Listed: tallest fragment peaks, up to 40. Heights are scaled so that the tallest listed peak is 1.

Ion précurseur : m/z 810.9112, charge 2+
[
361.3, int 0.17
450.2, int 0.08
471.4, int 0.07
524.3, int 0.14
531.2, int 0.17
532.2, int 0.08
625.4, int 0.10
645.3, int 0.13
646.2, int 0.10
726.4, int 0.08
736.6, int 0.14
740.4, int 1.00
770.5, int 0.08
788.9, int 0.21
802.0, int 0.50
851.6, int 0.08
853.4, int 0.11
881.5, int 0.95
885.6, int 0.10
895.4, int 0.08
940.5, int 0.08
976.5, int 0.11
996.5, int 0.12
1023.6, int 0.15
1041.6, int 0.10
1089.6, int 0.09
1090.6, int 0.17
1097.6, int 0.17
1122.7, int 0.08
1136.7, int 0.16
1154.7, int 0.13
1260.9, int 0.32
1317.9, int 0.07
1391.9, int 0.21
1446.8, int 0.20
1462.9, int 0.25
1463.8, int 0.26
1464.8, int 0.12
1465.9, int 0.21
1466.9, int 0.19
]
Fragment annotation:
y7 881.5
y8 +D 996.5
y9 +T 1097.6
b1 +(+229.16)-M 361.3
b2 +Y 524.3
b3 +T 625.4
b4 +D 740.4
b5 +L 853.4
b6 +S 940.5
b7 +T 1041.6
b8 +I 1154.7
b9 +Y 1317.9
b10 +E 1446.8
y3-NH3 450.2
b7-H2O 1023.6
b8-H2O 1136.7
prec-H2O++ 802.0
Rank 1: (+229.16)-MYTDLSTIYER (confidence 99%)
Modified residues: a TMT 6/10/11-plex tag on the N-terminus; Formula: C69[13C]4H114N15[15N]O23S; Bonds covered: 10 of 10; Organism: Paratrimastix pyriformis; Measured neutral mass: 1619.808 Da

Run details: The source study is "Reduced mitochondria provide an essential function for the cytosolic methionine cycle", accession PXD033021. The sample originates from Paratrimastix pyriformis. Sample conditions: material: cells; tmt channels: differential centrifugation subcellular fractions (LOPIT). Proteins were cut into peptides with trypsin. Tandem mass spectra were obtained on Orbitrap Fusion by means of CID fragmentation. MS2 resolution: low (0.5 m/z tolerance).